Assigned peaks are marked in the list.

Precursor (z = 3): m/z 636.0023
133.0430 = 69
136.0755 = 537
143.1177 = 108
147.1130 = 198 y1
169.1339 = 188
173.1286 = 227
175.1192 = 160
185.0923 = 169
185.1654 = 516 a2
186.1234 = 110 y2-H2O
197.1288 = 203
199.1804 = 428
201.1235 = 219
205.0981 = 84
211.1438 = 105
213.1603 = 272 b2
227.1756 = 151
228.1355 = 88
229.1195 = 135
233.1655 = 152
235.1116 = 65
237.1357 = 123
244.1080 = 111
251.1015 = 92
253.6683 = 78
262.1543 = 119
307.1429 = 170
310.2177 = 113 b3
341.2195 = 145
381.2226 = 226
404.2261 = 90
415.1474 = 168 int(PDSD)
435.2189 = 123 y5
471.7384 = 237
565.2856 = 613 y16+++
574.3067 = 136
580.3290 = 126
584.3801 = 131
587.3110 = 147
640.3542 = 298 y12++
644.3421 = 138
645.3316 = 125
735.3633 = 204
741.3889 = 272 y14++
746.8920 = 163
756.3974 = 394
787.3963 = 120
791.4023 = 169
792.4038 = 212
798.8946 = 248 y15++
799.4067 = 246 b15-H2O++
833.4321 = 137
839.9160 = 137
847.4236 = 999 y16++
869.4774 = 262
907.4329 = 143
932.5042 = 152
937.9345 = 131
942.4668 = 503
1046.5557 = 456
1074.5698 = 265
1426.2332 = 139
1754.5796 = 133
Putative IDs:
1) LVPDSDVRFLLSESGSGK (0.90)
Elemental formula: C83H136N22O29
Calculated monoisotopic mass: 1904.9844 Da
Precursor error: +0.4 ppm
Explained intensity: 32%
Bonds covered: 6 of 17
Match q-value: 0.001
Precursor neutral mass: 1904.985 Da
Order not shown by the fragments: L1-V2, S5-D6, V7-E13, S14-G17

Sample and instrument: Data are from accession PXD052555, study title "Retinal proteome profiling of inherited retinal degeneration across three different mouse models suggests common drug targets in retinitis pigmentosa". Sample: Mus musculus. Recorded for this sample: material: retina; genotype: wild type; health: healthy; time: postnatal day 38; setting: dark rearing to postnatal day 28, then cyclic light rearing for 9 days; sex: female. Digestion protease: trypsin. Mass spectrometer: Q Exactive. Fragmentation method: HCD.